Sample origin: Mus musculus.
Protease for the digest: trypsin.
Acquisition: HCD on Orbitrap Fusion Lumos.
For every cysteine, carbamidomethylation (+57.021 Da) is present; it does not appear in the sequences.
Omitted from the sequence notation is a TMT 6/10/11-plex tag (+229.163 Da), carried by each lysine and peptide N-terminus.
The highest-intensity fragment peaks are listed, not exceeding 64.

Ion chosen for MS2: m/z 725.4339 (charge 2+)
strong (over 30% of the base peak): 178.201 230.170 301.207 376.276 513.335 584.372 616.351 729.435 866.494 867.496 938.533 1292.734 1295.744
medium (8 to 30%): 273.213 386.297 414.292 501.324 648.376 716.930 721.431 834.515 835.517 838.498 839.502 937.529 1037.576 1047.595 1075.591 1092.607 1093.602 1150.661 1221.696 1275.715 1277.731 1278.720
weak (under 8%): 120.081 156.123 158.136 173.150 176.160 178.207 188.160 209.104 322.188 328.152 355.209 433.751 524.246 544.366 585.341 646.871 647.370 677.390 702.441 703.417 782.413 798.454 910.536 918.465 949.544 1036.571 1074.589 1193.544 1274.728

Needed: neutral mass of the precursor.
1448.853 Da, the result of (m/z minus 1.00728) times 2.

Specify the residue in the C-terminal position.
The residue is lysine (K).

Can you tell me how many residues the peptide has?
9 residues.

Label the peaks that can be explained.
209.104: int(HA) | 230.170: whole tag | 273.213: a1 | 301.207: b1 | 322.188: int(LHA) | 376.276: y1 | 386.297: a2 | 414.292: b2 | 433.751: b6²⁺ | 501.324: b3 | 513.335: y2 | 584.372: y3 | 616.351: b4 | 703.417: y4-H2O | 721.431: y4 | 729.435: b5 | 834.515: y5 | 838.498: a6 | 866.494: b6 | 937.529: b7 | 949.544: y6 | 1036.571: y7 | 1074.589: b8

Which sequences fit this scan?
ALSDLHAHK
Reliability: 0.99

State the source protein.
Hemoglobin subunit alpha (Hba, P01942), residues 83 to 91; the same sequence is also encoded elsewhere (other genes: 9).